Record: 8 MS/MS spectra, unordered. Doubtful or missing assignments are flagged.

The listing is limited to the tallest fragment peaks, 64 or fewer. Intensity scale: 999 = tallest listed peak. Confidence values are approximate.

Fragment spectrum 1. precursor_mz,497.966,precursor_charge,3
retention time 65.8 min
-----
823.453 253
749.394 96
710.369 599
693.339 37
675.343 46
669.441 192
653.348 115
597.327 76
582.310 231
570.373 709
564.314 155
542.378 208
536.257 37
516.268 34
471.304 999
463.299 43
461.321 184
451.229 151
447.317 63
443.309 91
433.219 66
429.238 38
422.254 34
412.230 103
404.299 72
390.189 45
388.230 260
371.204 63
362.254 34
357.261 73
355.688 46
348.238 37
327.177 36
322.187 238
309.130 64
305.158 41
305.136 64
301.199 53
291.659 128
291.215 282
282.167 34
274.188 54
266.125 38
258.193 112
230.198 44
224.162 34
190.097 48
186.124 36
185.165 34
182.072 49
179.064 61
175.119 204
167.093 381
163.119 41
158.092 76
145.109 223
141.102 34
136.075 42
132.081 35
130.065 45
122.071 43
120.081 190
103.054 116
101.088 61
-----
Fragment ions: 145.109: cleaved tag, 158.092: y_1-NH3, 175.119: y_1, 230.198: a_1, 258.193: b_1, 266.125: int(AH(cam)), 274.188: y_2, 291.659: y_4++, 309.130: int(H(cam)N), 327.177: y_5++, 355.688: y_6++, 357.261: b_2, 371.204: y_3-NH3, 388.230: y_3, 412.230: y_7++, 443.309: a_3, 471.304: b_3, 542.378: a_4, 570.373: b_4, 582.310: y_4, 653.348: y_5, 669.441: b_5, 693.339: y_6-NH3, 710.369: y_6, 823.453: y_7
Best candidate: (itraq4)-LVNVVLGAH(cam)NVR (90%)
Modifications: an iTRAQ 4-plex tag on the N-terminus and carbamidomethylation on H9; Chemical formula: C63[13C]3H114N21[15N]O17; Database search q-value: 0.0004; Source protein: Myeloblastin (PRTN3, P24158); Order not shown by the fragments: none

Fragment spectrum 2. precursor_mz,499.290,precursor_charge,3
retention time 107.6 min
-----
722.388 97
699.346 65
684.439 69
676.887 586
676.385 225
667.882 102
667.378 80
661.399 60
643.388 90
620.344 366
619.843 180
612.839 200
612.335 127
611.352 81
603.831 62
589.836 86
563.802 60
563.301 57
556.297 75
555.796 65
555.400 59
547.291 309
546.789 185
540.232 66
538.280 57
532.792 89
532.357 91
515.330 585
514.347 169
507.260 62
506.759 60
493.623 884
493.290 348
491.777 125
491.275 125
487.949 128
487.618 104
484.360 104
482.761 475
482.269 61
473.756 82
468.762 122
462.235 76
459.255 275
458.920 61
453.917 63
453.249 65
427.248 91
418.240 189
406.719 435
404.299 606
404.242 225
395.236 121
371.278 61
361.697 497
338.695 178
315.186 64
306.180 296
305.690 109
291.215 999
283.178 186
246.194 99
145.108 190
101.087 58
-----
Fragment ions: 145.108: cleaved tag, 291.215: y_1, 371.278: b_2, 404.299: y_2, 462.235: y_6-H2O++, 484.360: b_3, 493.290: prec-H2O+++, 493.623: prec-NH3+++, 506.759: y_7++, 507.260: y_7++ isotope, 514.347: y_3-H2O, 515.330: y_3-NH3, 532.357: y_3, 555.400: b_4, 563.301: y_8++, 563.802: y_8++ isotope, 619.843: y_9++, 643.388: y_4-H2O, 661.399: y_4, 722.388: b_5
Best candidate: (itraq4)-ILLAELEQLK(itraq4) plus a calcium ion in place of two protons (+37.947 Da), site not determined (90%)
Source protein: Vimentin (VIM, P08670)

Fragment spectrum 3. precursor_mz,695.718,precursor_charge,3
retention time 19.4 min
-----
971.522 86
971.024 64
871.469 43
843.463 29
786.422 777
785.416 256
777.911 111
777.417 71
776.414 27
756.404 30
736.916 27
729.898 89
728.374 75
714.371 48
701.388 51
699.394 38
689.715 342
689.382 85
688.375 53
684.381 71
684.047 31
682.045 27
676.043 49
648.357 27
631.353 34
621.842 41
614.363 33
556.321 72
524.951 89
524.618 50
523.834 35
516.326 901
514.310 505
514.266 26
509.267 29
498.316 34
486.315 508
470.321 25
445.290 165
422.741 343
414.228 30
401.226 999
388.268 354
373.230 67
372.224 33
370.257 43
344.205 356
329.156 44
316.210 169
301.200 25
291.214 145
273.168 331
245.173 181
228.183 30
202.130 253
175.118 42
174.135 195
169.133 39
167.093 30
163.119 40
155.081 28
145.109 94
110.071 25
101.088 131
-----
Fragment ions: 145.109: cleaved tag, 155.081: int(GP), 174.135: a_1, 202.130: b_1, 245.173: a_2, 273.168: b_2, 291.214: y_1, 316.210: a_3, 329.156: int(GDR), 344.205: b_3, 370.257: y_2-H2O, 373.230: a_4, 388.268: y_2, 401.226: b_4, 414.228: y_7-NH3++, 422.741: y_7++, 445.290: y_3, 486.315: a_5, 498.316: y_4-H2O, 514.310: b_5, 516.326: y_4, 556.321: int(P(ox)GP(ox)K(itraq4)), 631.353: y_5, 684.381: b_7, 688.375: y_6, 689.715: prec-H2O+++, 699.394: b_12++, 701.388: y_11++, 728.374: int(P(ox)GP(ox)K(itraq4)GD), 729.898: y_12++, 776.414: b_14-H2O++, 777.417: y_13-H2O++, 777.911: y_13-NH3++, 785.416: b_14++, 786.422: y_13++, 871.469: y_15++
Best candidate: (itraq4)-GAAGLP(ox)GP(ox)K(itraq4)GDRGDAGPK(itraq4) (75%)

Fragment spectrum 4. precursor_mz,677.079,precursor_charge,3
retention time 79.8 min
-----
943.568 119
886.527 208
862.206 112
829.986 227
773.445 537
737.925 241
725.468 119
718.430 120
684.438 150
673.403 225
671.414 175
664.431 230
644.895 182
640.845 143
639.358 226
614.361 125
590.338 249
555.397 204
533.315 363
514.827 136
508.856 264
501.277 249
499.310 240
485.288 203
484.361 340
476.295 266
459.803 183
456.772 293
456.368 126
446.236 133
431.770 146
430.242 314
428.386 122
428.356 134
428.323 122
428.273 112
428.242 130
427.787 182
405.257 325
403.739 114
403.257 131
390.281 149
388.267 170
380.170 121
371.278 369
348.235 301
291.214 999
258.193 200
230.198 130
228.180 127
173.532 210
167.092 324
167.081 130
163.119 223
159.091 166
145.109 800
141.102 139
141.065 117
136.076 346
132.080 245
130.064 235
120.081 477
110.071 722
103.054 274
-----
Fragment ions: 145.109: cleaved tag, 230.198: a_1, 258.193: b_1, 291.214: y_1, 348.235: y_2, 371.278: b_2, 403.257: y_5++, 456.368: a_3, 459.803: y_6++, 476.295: y_3, 484.361: b_3, 533.315: y_4, 555.397: b_4, 671.414: prec-NH3+++, 673.403: y_9++, 684.438: b_5, 737.925: y_10++, 773.445: y_11++, 829.986: y_12++, 886.527: y_13++
Best candidate: (itraq4)-ILLAELE(cam)QLK(itraq4)GQGK(itraq4) (70%)

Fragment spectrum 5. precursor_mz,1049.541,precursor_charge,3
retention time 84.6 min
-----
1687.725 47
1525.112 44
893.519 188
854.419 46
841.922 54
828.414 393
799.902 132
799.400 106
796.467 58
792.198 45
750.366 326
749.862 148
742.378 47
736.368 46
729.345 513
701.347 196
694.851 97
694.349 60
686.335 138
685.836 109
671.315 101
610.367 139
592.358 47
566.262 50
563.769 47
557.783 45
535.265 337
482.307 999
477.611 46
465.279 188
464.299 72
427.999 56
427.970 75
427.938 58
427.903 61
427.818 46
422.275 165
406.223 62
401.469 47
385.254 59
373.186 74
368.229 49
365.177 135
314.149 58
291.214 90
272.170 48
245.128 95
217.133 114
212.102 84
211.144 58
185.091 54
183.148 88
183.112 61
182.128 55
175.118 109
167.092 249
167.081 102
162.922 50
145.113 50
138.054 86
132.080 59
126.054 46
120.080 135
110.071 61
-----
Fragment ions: 110.071: imm. H, 120.080: imm. F, 167.081: int(SP-H2O), 175.118: y_1, 183.148: int(PL-CO), 185.091: int(SP), 211.144: int(PL), 212.102: int(PN), 217.133: int(PF-CO), 245.128: int(PF), 365.177: b_5++, 368.229: y_3-NH3, 373.186: int(PFQ), 385.254: y_3, 406.223: b_3, 464.299: y_4-H2O, 465.279: y_4-NH3, 482.307: y_4, 535.265: b_4, 563.769: b_9++, 610.367: y_5, 671.315: int(PNSPFQ), 685.836: b_11++, 686.335: b_11++ isotope, 701.347: a_5, 729.345: b_5, 749.862: b_12++, 796.467: y_7, 799.400: b_13++, 799.902: b_13++ isotope, 828.414: b_6, 893.519: y_8
Best candidate: (itraq4)-FGGEH(cam)VPNSPFQVTALAGDQPSVQPPLR (75%)

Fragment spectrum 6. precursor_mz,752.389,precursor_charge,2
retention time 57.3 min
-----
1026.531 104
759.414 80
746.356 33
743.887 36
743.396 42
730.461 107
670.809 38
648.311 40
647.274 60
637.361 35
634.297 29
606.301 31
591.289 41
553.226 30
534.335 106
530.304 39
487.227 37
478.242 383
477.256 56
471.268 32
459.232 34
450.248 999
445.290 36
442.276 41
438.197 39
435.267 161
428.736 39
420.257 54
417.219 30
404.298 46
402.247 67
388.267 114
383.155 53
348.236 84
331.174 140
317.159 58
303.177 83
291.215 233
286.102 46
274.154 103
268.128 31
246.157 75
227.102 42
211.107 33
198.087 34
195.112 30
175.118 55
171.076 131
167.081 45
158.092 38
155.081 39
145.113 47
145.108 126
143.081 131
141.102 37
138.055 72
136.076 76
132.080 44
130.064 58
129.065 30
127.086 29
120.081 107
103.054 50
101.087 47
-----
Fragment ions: 120.081: imm. F, 127.086: int(GP-CO), 143.081: int(P(ox)G-CO), 145.108: cleaved tag, 155.081: int(GP), 158.092: y_1-NH3, 171.076: int(P(ox)G), 175.118: y_1, 211.107: int(PP(ox)), 246.157: a_1, 268.128: int(P(ox)GP), 274.154: b_1, 303.177: a_2, 331.174: b_2, 428.736: y_8++, 438.197: int(P(ox)GPP(ox)G), 442.276: y_4, 450.248: a_3, 478.242: b_3, 591.289: b_4, 648.311: b_5, 743.887: prec-NH3++, 759.414: y_7, 1026.531: y_10
Best candidate: (itraq4)-EGFP(ox)GPP(ox)GFIGPR (70%)

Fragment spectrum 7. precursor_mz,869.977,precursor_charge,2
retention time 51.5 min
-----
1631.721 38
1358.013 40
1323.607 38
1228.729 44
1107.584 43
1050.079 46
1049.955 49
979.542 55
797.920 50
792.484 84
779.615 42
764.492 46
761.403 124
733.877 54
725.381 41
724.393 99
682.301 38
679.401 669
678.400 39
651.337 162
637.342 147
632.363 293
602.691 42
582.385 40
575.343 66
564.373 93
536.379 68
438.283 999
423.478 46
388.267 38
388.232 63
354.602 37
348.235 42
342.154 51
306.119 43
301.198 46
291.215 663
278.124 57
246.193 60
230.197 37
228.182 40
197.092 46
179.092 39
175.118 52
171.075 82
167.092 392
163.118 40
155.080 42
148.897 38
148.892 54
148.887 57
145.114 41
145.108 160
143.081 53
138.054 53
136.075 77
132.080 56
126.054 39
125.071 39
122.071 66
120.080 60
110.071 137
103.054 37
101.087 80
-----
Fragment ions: 110.071: imm. H, 120.080: imm. F, 145.108: cleaved tag, 291.215: y_1, 342.154: int(H(cam)F), 388.232: int(K(itraq4)D), 438.283: y_2, 536.379: a_2, 564.373: b_2, 632.363: y_3, 651.337: b_8++, 679.401: b_3, 724.393: y_9++, 761.403: y_4, 764.492: a_4, 792.484: b_4, 1107.584: b_7
Best candidate: (itraq4)-FK(itraq4)DLGEEH(cam)FK(itraq4) (75%)

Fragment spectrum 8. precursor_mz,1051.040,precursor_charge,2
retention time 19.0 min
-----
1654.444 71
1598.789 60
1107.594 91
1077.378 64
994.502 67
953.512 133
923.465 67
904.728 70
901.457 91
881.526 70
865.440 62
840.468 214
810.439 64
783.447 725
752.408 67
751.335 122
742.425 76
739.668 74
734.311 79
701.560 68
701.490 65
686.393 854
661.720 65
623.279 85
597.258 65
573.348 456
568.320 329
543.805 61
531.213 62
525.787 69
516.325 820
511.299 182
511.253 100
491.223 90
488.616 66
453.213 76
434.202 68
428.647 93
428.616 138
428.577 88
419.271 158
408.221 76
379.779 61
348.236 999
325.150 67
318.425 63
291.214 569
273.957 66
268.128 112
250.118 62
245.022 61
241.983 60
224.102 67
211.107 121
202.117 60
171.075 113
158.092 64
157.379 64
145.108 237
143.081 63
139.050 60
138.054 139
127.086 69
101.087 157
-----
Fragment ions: 143.081: int(P(ox)G-CO), 145.108: cleaved tag, 171.075: int(P(ox)G), 211.107: int(PP(ox)), 268.128: int(GPP(ox)), 291.214: y_1, 325.150: int(GPP(ox)G), 348.236: y_2, 419.271: y_3, 511.299: b_4, 516.325: y_4, 525.787: y_10++, 568.320: b_5, 573.348: y_5, 686.393: y_6, 752.408: b_7, 783.447: y_7, 840.468: y_8, 923.465: b_9, 953.512: y_9, 994.502: b_10, 1107.594: y_11
Best candidate: (itraq4)-VGPP(ox)GPSGNAGPP(ox)GPP(ox)GPAGK(itraq4) (70%)

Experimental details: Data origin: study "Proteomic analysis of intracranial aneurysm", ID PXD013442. This one is from Homo sapiens. The proteins underwent trypsin digestion. Which instrument and fragmentation? LTQ Orbitrap and HCD.